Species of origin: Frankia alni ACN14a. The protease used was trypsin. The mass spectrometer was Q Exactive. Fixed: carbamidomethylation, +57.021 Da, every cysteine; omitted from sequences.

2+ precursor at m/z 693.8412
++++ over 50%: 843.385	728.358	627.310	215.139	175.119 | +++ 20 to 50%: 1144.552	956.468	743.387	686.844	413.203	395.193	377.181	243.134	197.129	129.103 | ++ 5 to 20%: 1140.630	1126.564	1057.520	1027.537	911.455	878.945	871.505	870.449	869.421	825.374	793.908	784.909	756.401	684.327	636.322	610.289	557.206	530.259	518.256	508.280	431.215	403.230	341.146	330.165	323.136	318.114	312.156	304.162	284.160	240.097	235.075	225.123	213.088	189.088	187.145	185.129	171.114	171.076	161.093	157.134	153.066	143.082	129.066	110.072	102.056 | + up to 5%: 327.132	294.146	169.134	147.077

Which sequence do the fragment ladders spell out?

The precursor m/z of 693.8412 at charge 2+ translates to a neutral mass of 1385.668 Da.

Stepping through the y ions from the C-terminus, beginning from water plus a proton (19.018):
y1 175.119: +156.101 = R
y2 304.162: +129.043 = E
y4 530.259: +226.097 = a gap that may be E + P (this step gives no order)
y5 627.310: +97.051 = P
y6 728.358: +101.048 = T
y7 843.385: +115.027 = D
y8 956.468: +113.083 = L/I
y9 1057.520: +101.052 = T
y10 1144.552: +87.032 = S
Last y ion to whole peptide (MH+): 242.12 = a gap that may be E + L/I, or K + N (this step gives no order)

b ions, from the N-terminus, starting at a proton (1.007):
b2 243.134: +242.127 = a gap that may be E + L/I, or K + N (this step gives no order)
b3 330.165: +87.031 = S
b4 431.215: +101.050 = T

So far the sequence reads [242.127 Da]STLDTP[226.097 Da]ER, with masses in place of the unread parts. Each L may be isoleucine.

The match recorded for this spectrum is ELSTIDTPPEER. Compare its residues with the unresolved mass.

242.127 Da is EL, whose residues add up to 242.127.
226.097 Da is PE, whose residues add up to 226.095.
Peptide mass: 1385.667 Da (calculated).

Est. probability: 0.99
What each peak is: y1 (175.119), y2 (304.162), y4 (530.259), y5 (627.310), y6 (728.358), y7 (843.385), y8 (956.468), y9 (1057.520), y10 (1144.552), b2 (243.134), b3 (330.165), b4 (431.215), y5-NH3 (610.289), y7-H2O (825.374), b2-H2O (225.123), b3-H2O (312.156), b4-H2O (413.203), a1 (102.056), a2 (215.139), internal-ST-CO (161.093), internal-ST-H2O (171.076), internal-ST (189.088)